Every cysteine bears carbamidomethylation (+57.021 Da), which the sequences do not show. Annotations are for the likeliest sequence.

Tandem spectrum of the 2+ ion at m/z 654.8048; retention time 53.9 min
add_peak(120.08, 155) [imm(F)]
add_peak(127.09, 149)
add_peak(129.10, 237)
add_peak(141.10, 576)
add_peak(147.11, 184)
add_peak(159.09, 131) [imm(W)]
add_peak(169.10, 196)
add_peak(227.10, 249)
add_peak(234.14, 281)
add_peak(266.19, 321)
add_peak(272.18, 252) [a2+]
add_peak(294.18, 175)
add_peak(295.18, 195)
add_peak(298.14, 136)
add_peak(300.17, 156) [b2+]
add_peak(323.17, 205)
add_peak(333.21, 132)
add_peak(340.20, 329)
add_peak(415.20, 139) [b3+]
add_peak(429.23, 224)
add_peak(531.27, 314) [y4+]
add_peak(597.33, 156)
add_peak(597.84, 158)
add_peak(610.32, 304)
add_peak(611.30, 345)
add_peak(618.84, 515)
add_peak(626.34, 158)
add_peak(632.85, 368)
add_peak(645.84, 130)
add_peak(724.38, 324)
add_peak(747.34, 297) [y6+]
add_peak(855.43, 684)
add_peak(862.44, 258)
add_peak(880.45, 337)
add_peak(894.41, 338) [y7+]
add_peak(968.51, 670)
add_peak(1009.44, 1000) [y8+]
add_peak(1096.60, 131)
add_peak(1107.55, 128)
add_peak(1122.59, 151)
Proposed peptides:
* IWDFSEPVCR, probability 0.80
Measured neutral mass: 1307.595 Da

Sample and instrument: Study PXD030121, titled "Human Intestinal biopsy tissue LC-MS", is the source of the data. The analysed material came from Homo sapiens. The sample: material: colon biopsy tissue; clinical group: severe ulcerative colitis; treatment: none (no infliximab history). The digest was prepared with trypsin. Mass spectrometer Orbitrap Exploris 480, fragmentation HCD.